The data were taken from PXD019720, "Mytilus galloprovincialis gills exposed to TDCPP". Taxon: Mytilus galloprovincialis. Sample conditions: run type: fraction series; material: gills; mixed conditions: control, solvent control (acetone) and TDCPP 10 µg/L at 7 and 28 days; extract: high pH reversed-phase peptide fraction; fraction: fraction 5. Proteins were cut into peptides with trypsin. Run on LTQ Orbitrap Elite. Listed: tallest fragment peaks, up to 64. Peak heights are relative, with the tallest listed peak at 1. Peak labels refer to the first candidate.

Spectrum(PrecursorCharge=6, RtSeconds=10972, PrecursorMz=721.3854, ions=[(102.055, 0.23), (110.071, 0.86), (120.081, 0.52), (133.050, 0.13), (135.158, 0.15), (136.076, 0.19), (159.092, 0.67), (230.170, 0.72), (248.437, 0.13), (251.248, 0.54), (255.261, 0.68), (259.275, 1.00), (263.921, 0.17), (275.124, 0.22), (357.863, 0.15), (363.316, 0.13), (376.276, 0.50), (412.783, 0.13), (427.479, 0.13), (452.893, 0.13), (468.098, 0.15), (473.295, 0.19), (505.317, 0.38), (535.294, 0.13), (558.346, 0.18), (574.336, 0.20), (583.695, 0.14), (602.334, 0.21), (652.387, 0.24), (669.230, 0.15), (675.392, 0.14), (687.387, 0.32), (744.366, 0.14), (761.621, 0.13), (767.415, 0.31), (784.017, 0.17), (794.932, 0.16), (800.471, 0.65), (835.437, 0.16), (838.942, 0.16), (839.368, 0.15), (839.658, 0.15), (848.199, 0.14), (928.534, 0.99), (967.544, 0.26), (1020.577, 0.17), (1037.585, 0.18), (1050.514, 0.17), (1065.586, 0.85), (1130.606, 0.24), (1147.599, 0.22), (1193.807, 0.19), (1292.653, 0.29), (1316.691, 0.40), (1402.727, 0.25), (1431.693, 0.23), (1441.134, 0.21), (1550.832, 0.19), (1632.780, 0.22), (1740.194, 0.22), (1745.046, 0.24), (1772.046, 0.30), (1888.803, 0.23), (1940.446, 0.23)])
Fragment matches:
102.055 imm(E)
110.071 imm(H)
120.081 imm(F)
136.076 imm(Y)
159.092 imm(W)
230.170 tag ion
376.276 y1
505.317 y2
558.346 b3
574.336 int TK[+229.1629]D
602.334 int K[+229.1629]DE
652.387 y3
687.387 b4
767.415 y4
794.932 y8++
800.471 b5
928.534 b6
1065.586 b7
Peptide call: [+229.1629]-TINELQHHIDVDFTK[+229.1629]DEIQDWYK[+229.1629]DFEK[+229.1629]
Posterior probability: 90%
Modified residues: a TMT 6/10/11-plex tag on the N-terminus, a TMT 6/10/11-plex tag on K15, a TMT 6/10/11-plex tag on K23 and a TMT 6/10/11-plex tag on K27
Molecular formula: C186[13C]16H304N42[15N]4O58
Theoretical neutral mass: 4322.2671 Da
Mass error: +0.4 ppm
Intensity explained: 44%
Species: Mytilus galloprovincialis
Residues the ladder does not order: T1-N3, H8-Q19, D20-K23